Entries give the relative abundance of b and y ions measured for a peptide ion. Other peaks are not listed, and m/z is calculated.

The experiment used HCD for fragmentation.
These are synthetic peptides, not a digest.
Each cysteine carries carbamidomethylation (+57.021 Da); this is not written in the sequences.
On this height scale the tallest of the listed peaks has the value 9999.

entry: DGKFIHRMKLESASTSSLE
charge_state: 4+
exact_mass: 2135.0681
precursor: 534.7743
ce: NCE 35
peaks:
  148.060: 9999  # y1
  173.056: 48  # b2
  261.145: 1213  # y2
  301.151: 273  # b3
  427.735: 94  # b7^2
  448.219: 348  # b4
  493.255: 166  # b8^2
  505.270: 307  # b13^3
  557.303: 220  # b9^2
  561.303: 256  # b5
  567.963: 207  # b15^3
  576.293: 182  # y11^2
  613.845: 121  # b10^2
  641.813: 66  # y12^2
  674.354: 105  # y18^3
  678.366: 247  # b11^2
  698.362: 179  # b6
  721.882: 209  # b12^2
  757.401: 578  # b13^2
  800.917: 612  # b14^2
  851.441: 239  # b15^2
  854.463: 95  # b7
  894.957: 189  # b16^2
  938.473: 273  # b17^2

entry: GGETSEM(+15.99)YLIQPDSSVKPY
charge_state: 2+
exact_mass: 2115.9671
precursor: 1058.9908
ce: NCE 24
peaks:
  279.134: 5493  # y2
  407.229: 2480  # y3
  593.329: 418  # y5
  680.361: 1038  # y6
  708.250: 589  # b7
  871.314: 1073  # b8
  892.441: 9999  # y8
  984.398: 2739  # b9
  1020.500: 5092  # y9
  1097.482: 4165  # b10
  1133.584: 2303  # y10
  1225.541: 4133  # b11
  1246.668: 1507  # y11
  1409.731: 712  # y12
  1556.766: 511  # y13
  1710.753: 480  # b16

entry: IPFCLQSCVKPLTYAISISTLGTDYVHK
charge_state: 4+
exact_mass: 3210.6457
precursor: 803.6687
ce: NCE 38
peaks:
  147.113: 1437  # y1
  211.144: 3484  # b2
  284.172: 9999  # y2
  383.240: 2073  # y3
  546.303: 4641  # y4
  631.327: 1776  # b5
  661.330: 1249  # y5
  665.836: 731  # b11^2
  759.386: 2315  # b6
  762.378: 1518  # y6
  772.902: 568  # b13^2
  819.400: 7704  # y7
  846.418: 1144  # b7
  889.952: 1108  # b15^2
  932.484: 3003  # y8
  1006.448: 581  # b8
  1033.528: 2141  # y27^3
  1033.531: 2141  # y9
  1105.517: 2932  # b9
  1120.563: 3098  # y10
  1233.612: 1119  # b10
  1233.647: 1119  # y11
  1320.679: 745  # y12

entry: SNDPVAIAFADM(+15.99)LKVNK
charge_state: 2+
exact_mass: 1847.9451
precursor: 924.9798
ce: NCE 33
peaks:
  147.113: 1429  # y1
  202.082: 3154  # b2
  261.156: 5102  # y2
  317.109: 4914  # b3
  360.224: 1634  # y3
  414.162: 4758  # b4
  488.319: 2978  # y4
  513.230: 3706  # b5
  584.267: 8046  # b6
  697.352: 4504  # b7
  748.439: 1445  # y6
  766.929: 1413  # y14^2
  863.466: 1400  # y7
  915.457: 1322  # b9
  934.503: 3171  # y8
  1081.571: 5493  # y9
  1152.608: 9999  # y10
  1265.692: 4475  # y11
  1336.729: 3308  # y12

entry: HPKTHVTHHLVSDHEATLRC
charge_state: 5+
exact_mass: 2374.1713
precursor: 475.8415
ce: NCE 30
peaks:
  179.048: 2499  # y1
  235.119: 1190  # b2
  301.164: 923  # b5^2
  335.150: 1783  # y2
  359.190: 909  # b9^3
  396.884: 757  # b10^3
  401.222: 1022  # b7^2
  443.714: 2783  # y7^2
  448.234: 4426  # y3
  469.751: 1307  # b8^2
  479.902: 1802  # y12^3
  497.260: 2037  # b13^3
  501.227: 972  # y8^2
  544.743: 2502  # y9^2
  549.281: 9696  # y4
  559.271: 1566  # y14^3
  594.277: 4216  # y10^2
  620.318: 9999  # y5
  650.819: 1916  # y11^2
  719.349: 1174  # y12^2
  745.387: 1405  # b13^2
  749.361: 4436  # y6

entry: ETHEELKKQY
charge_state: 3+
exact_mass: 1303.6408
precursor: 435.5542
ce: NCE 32
peaks:
  182.081: 9999  # y1
  231.098: 1677  # b2
  283.668: 495  # y4^2
  310.140: 2259  # y2
  340.211: 4602  # y5^2
  368.156: 2710  # b3
  438.235: 7504  # y3
  469.253: 1509  # y7^2
  497.199: 3142  # b4
  498.261: 2602  # b8^2
  537.783: 7104  # y8^2
  562.291: 7045  # b9^2
  566.330: 5175  # y4
  588.306: 1932  # y9^2
  626.242: 2644  # b5
  679.414: 966  # y5
  808.456: 1053  # y6
  937.499: 1462  # y7

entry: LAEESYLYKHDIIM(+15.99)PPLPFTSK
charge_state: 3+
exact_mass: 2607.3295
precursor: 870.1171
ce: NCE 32
peaks:
  147.113: 556  # y1
  185.128: 4106  # b2
  234.145: 712  # y2
  314.171: 1130  # b3
  335.193: 970  # y3
  395.229: 259  # y7^2
  443.214: 446  # b4
  443.755: 1623  # y8^2
  482.261: 274  # y4
  517.273: 306  # y9^2
  579.314: 4758  # y5
  675.322: 2519  # b11^2
  693.309: 353  # b6
  731.864: 817  # b12^2
  756.400: 545  # y13^2
  788.406: 420  # b13^2
  789.451: 1523  # y7
  806.393: 264  # b7
  820.447: 357  # y14^2
  861.924: 580  # b14^2
  886.503: 9999  # y8
  901.979: 482  # y15^2
  958.521: 451  # y16^2
  1015.519: 457  # b17^2
  1033.539: 1249  # y9
  1083.569: 695  # y18^2
  1146.623: 344  # y10
  1148.090: 291  # y19^2
  1349.637: 478  # b11
  1462.721: 487  # b12
  1511.793: 293  # y13

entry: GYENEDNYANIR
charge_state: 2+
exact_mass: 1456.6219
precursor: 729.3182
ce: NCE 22
peaks:
  175.119: 3903  # y1
  221.092: 5595  # b2
  288.203: 3462  # y2
  350.135: 2878  # b3
  402.246: 5639  # y3
  464.178: 1496  # b4
  473.283: 8686  # y4
  497.733: 106  # y8^2
  554.755: 1527  # y9^2
  593.220: 3247  # b5
  619.276: 5434  # y10^2
  636.346: 4436  # y5
  700.807: 794  # y11^2
  708.247: 1098  # b6
  750.389: 4001  # y6
  822.290: 594  # b7
  865.416: 9999  # y7
  985.353: 1092  # b8
  994.459: 4497  # y8
  1056.391: 774  # b9
  1108.502: 7738  # y9
  1170.433: 542  # b10
  1237.544: 1982  # y10
  1283.517: 768  # b11

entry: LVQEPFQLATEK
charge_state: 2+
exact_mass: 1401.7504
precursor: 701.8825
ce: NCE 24
peaks:
  147.113: 306  # y1
  213.160: 3881  # b2
  276.155: 377  # y2
  341.218: 5058  # b3
  345.195: 16  # y6^2
  377.203: 1117  # y3
  448.240: 1263  # y4
  467.256: 2995  # y8^2
  470.261: 4560  # b4
  531.777: 114  # y9^2
  561.324: 954  # y5
  567.314: 113  # b5
  595.806: 9999  # y10^2
  645.340: 1299  # y11^2
  689.383: 463  # y6
  714.382: 93  # b6
  836.451: 362  # y7
  842.441: 168  # b7
  933.504: 9638  # y8
  955.525: 230  # b8
  1026.562: 215  # b9
  1062.547: 3798  # y9
  1127.609: 91  # b10
  1190.605: 3081  # y10
  1256.652: 69  # b11
  1289.674: 105  # y11

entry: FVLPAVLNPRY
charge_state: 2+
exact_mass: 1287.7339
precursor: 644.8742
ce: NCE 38
peaks:
  182.081: 324  # y1
  247.144: 4731  # b2
  360.228: 164  # b3
  435.235: 1605  # y3
  465.264: 1404  # y8^2
  528.318: 79  # b5
  549.278: 1428  # y4
  662.362: 2990  # y5
  761.430: 3257  # y6
  832.468: 3940  # y7
  929.520: 9999  # y8
  1042.604: 1587  # y9
  1141.673: 83  # y10

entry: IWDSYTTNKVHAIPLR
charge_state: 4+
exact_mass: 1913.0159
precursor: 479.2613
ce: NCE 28
peaks:
  175.119: 546  # y1
  193.132: 277  # y3^2
  249.674: 51  # y4^2
  288.203: 199  # y2
  300.171: 1493  # b2
  353.722: 827  # y6^2
  383.568: 178  # y10^3
  385.256: 4001  # y3
  403.256: 295  # y7^2
  415.198: 222  # b3
  417.251: 364  # y11^3
  449.223: 440  # b11^3
  467.303: 270  # y8^2
  471.605: 1064  # y12^3
  498.340: 900  # y4
  500.616: 1632  # y13^3
  502.230: 365  # b4
  510.596: 82  # b13^3
  524.325: 919  # y9^2
  538.958: 9999  # y14^3
  569.377: 1579  # y5
  574.849: 3174  # y10^2
  600.985: 9091  # y15^3
  625.372: 5029  # y11^2
  665.293: 104  # b5
  673.330: 255  # b11^2
  706.436: 1111  # y6
  706.904: 1659  # y12^2
  708.849: 433  # b12^2
  750.420: 2876  # y13^2
  805.504: 393  # y7
  807.934: 1714  # y14^2
  813.917: 273  # b14^2

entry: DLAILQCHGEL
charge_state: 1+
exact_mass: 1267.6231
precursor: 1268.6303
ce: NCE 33
peaks:
  229.118: 2257  # b2
  300.155: 9999  # b3
  413.239: 7548  # b4
  455.225: 8983  # y4
  526.324: 2995  # b5
  615.255: 6479  # y5
  654.382: 1042  # b6
  743.314: 2629  # y6
  814.413: 1583  # b7
  856.398: 4289  # y7
  951.472: 1765  # b8
  969.482: 1192  # y8
  1008.493: 1434  # b9
  1040.519: 1055  # y9
  1137.536: 2505  # b10
  1153.603: 614  # y10

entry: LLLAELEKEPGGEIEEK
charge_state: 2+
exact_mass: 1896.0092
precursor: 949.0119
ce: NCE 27
peaks:
  147.113: 1023  # y1
  227.175: 3213  # b2
  276.155: 2165  # y2
  340.259: 1921  # b3
  405.198: 1518  # y3
  411.297: 1051  # b4
  518.282: 1345  # y4
  540.339: 2871  # b5
  647.325: 172  # y5
  653.423: 1737  # b6
  679.346: 341  # y12^2
  690.374: 366  # b13^2
  704.346: 403  # y6
  743.867: 781  # y13^2
  746.917: 161  # b14^2
  761.368: 644  # y7
  779.386: 2256  # y14^2
  782.466: 1551  # b7
  811.438: 255  # b15^2
  835.928: 3261  # y15^2
  858.420: 9999  # y8
  875.959: 154  # b16^2
  892.470: 931  # y16^2
  910.561: 720  # b8
  987.463: 3488  # y9
  1039.603: 5058  # b9
  1115.558: 3147  # y10
  1136.656: 245  # b10
  1193.678: 132  # b11
  1244.600: 2763  # y11
  1250.699: 141  # b12
  1357.685: 2030  # y12
  1379.742: 798  # b13
  1486.727: 1184  # y13
  1492.826: 844  # b14
  1557.764: 1060  # y14
  1621.868: 817  # b15
  1670.848: 399  # y15
  1750.911: 265  # b16